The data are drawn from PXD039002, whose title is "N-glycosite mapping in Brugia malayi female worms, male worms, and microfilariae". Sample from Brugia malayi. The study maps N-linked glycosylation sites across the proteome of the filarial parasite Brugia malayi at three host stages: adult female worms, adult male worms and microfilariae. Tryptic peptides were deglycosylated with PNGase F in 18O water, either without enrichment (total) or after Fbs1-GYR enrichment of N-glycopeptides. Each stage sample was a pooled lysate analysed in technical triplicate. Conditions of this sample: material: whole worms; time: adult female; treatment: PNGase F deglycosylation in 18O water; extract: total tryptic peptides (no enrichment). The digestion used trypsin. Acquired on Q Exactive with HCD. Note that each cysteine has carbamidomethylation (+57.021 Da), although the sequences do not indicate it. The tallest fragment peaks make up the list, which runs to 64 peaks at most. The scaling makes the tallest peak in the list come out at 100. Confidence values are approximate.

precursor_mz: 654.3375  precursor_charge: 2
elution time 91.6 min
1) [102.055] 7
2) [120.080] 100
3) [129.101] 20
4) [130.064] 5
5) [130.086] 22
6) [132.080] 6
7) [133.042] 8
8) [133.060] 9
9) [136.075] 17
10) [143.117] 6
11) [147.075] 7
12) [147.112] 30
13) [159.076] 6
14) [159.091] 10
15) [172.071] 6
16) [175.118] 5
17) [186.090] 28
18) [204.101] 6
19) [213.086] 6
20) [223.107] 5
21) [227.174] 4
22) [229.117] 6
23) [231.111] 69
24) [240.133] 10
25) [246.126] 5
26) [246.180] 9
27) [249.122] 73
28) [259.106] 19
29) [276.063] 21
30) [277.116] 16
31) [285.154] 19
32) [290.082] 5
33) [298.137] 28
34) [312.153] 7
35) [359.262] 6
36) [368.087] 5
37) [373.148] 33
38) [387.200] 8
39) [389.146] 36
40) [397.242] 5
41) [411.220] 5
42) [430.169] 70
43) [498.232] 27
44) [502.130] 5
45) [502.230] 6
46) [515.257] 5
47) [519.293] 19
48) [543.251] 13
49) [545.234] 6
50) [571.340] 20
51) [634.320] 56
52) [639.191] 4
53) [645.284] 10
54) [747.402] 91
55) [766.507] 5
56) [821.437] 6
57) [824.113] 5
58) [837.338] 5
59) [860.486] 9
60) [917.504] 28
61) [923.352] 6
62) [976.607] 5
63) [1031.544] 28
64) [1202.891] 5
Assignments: 147.112 -> y_1 +K, 246.180 -> y_2 +V, 359.262 -> y_3 +L, 519.293 -> y_4 +C, 634.320 -> y_5 +D, 747.402 -> y_6 +I, 860.486 -> y_7 +L, 917.504 -> y_8 +G, 1031.544 -> y_9 +N, 277.116 -> b_2 +EF, 129.101 -> y_1-H2O, 130.086 -> y_1-NH3, 259.106 -> b_2-H2O, 373.148 -> b_3-H2O, 430.169 -> b_4-H2O, 543.251 -> b_5-H2O, 102.055 -> a_1, 249.122 -> a_2, 172.071 -> internal NG, 227.174 -> internal LI, 229.117 -> internal ID, 276.063 -> internal DC, 285.154 -> internal NGL, 389.146 -> internal IDC, 502.230 -> internal LIDC, 120.080 -> F immonium, 133.042 -> C(cam) immonium
Possible identities:
#1 EFNGLIDCLVK (confidence 99%)
PTMs: only the fixed ones
Elemental formula: C58H94N14O18S
Calculated mass: 1306.6591 Da
Share of listed intensity explained: 67%
Bond coverage: 9 of 10
Protein match: ADP/ATP translocase (Bm5459, A0A0I9N461)
Position in protein: 171-181
Protein's organism: Brugia malayi
Observed mass: 1306.660 Da
Residues whose order the peaks leave open: E1-F2